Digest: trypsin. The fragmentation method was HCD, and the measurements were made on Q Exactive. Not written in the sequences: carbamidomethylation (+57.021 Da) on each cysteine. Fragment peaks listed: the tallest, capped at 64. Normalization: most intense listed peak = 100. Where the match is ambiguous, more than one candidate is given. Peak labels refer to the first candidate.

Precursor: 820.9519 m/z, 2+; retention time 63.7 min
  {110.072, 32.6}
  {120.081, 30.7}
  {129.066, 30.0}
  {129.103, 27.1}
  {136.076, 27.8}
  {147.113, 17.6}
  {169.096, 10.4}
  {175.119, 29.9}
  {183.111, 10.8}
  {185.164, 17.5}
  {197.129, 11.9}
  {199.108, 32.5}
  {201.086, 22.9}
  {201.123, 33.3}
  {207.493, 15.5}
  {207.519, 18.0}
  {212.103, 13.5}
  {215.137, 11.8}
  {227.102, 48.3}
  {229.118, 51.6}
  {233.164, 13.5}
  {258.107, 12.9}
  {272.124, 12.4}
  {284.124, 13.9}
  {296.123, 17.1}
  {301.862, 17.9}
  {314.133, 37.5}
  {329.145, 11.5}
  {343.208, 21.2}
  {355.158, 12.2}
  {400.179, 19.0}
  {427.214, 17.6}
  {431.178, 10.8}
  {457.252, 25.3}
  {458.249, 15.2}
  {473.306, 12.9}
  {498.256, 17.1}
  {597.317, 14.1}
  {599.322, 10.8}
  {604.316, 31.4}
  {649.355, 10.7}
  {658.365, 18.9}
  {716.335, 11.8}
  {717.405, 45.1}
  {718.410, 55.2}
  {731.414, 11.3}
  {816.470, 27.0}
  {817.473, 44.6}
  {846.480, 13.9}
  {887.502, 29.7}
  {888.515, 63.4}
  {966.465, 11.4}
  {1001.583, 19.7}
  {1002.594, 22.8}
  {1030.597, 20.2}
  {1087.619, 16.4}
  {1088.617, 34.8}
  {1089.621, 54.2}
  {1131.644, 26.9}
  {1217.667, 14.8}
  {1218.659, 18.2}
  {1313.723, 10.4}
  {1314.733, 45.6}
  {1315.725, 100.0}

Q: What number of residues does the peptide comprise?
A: Its length is 15 residues.

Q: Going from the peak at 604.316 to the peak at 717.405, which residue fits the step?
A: Gap of 113.089 observed, consistent with residue mass 113.084 for leucine or isoleucine (L/I).

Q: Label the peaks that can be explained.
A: 120.081 -> Imm-F, 175.119 -> y1+, 201.123 -> a2+, 229.118 -> b2+, 296.123 -> internal PES-H2O, 314.133 -> internal PES, 343.208 -> y3+, 457.252 -> y4+, 498.256 -> internal PESLA, 604.316 -> y5+, 717.405 -> y6+, 816.470 -> y7+, 887.502 -> y8+, 1087.619 -> y10+, 1313.723 -> y12+

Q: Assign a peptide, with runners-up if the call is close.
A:
1. IDVPESLAVLFNPAR: 0.99